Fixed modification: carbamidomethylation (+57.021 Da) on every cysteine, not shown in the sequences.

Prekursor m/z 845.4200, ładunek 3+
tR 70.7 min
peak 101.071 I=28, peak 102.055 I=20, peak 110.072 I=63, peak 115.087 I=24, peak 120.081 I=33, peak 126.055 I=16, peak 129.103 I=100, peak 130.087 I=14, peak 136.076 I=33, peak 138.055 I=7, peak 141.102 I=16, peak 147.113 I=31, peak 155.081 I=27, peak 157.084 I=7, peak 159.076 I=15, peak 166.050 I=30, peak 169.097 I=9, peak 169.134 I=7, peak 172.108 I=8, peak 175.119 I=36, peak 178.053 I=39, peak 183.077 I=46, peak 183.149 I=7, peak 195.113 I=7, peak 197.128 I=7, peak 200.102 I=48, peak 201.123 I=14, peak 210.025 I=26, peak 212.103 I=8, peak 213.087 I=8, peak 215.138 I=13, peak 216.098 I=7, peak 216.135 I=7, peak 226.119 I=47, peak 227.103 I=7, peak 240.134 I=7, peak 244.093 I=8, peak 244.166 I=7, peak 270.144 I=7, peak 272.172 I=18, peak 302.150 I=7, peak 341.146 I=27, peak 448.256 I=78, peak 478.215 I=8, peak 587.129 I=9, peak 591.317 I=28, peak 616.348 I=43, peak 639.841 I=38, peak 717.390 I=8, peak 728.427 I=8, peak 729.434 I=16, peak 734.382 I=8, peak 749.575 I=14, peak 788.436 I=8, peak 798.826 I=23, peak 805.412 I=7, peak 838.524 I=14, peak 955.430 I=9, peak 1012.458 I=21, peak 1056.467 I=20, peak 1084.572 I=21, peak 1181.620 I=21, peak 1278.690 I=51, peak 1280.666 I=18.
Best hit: AQPQDSATFAHTPPPAQATPAPGFK with an M+1 precursor (prob. 0.90)
Chemical formula: C114H169N31O35 | Explained intensity: 55% | Bonds covered: 9 of 24 | Organism: Homo sapiens | Observed mass: 2533.238 Da (M+1 peak)
Fragment assignments: Imm-Q 101.071 | Imm-H 110.072 | Imm-F 120.081 | y1-H2O 129.103 | y1-NH3 130.087 | y1 147.113 | a2 172.108 | b2-NH3 183.077 | b2 200.102 | int(APG) 226.119 | int(ATP) 270.144 | int(PGF) 302.150 | int(PQD) 341.146 | y4 448.256 | y12^2 591.317 | y6 616.348 | y13^2 639.841 | y7 717.390 | y8 788.436 | y11 1084.572 | y12 1181.620 | y13 1278.690

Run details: Taxon: Homo sapiens. Sample details: material: peripheral blood mononuclear cells; treatment: untreated control; extract: nuclear proteins; method: Q Exactive LC-MS/MS. Peptides were produced with trypsin as the protease. The spectra were recorded with HCD fragmentation.